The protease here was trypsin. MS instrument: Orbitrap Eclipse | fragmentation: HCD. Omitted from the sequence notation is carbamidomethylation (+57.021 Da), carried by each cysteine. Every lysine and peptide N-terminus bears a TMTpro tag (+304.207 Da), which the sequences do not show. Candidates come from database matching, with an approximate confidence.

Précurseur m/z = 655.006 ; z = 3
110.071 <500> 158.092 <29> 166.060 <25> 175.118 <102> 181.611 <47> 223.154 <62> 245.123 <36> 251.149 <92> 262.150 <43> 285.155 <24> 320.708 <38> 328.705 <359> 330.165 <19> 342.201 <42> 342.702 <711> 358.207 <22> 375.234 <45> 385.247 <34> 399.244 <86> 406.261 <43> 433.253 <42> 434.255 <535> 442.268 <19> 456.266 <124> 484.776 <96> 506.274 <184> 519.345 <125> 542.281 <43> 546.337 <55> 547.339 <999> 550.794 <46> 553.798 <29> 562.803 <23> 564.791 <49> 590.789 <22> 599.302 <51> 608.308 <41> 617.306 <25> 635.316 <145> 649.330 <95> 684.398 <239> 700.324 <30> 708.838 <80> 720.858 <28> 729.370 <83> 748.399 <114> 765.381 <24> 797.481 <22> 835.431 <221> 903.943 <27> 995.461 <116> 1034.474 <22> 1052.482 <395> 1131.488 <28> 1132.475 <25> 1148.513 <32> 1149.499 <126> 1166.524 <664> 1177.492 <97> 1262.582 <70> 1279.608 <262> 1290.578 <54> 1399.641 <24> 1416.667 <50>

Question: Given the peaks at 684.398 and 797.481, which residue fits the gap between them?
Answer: It works out to 113.083, which fits leucine or isoleucine (L/I) (residue mass 113.084).

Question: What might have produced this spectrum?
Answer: EIHLNGCSLEMLSR
Conf.: secure, 99%
Alternatives: none

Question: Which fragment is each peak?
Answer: 110.071 is Imm-H | 158.092 is y1-NH3+ | 175.118 is y1+ | 223.154 is int. IH-CO | 245.123 is y2-NH3+ | 251.149 is int. IH | 262.150 is y2+ | 285.155 is int. LNG | 330.165 is int. SLE | 342.702 is b3++ | 358.207 is y3-NH3+ | 375.234 is y3+ | 399.244 is b4++ | 406.261 is a1+ | 434.255 is b1+ | 456.266 is b5++ | 484.776 is b6++ | 506.274 is y4+ | 519.345 is a2+ | 547.339 is b2+ | 564.791 is b7++ | 599.302 is b8-H2O++ | 608.308 is b8++ | 617.306 is y5-H2O+ | 635.316 is y5+ | 649.330 is p-NH3+++ | 684.398 is b3+ | 700.324 is y12-NH3++ | 708.838 is y12++ | 720.858 is b10-NH3++ | 729.370 is b10++ | 748.399 is y6+ | 765.381 is y13++ | 797.481 is b4+ | 835.431 is y7+ | 995.461 is y8+ | 1034.474 is y9-H2O+ | 1052.482 is y9+ | 1148.513 is y10-H2O+ | 1149.499 is y10-NH3+ | 1166.524 is y10+ | 1262.582 is y11-NH3+ | 1279.608 is y11+ | 1399.641 is y12-NH3+ | 1416.667 is y12+

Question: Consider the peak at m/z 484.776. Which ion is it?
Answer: The ion observed at m/z 484.776 is b6++. It represents the first 6 residues (EIHLNG), charge 2+.

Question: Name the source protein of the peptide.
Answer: Cleavage and polyadenylation specificity factor subunit 2 (CPSF2, Q9P2I0), residues 181 to 194.

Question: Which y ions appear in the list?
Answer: y1, y2, y3, y4, y5, y6, y7, y8, y9, y10, y11, y12 and y13.

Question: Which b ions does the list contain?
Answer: b1, b2, b3, b4, b5, b6, b7, b8 and b10.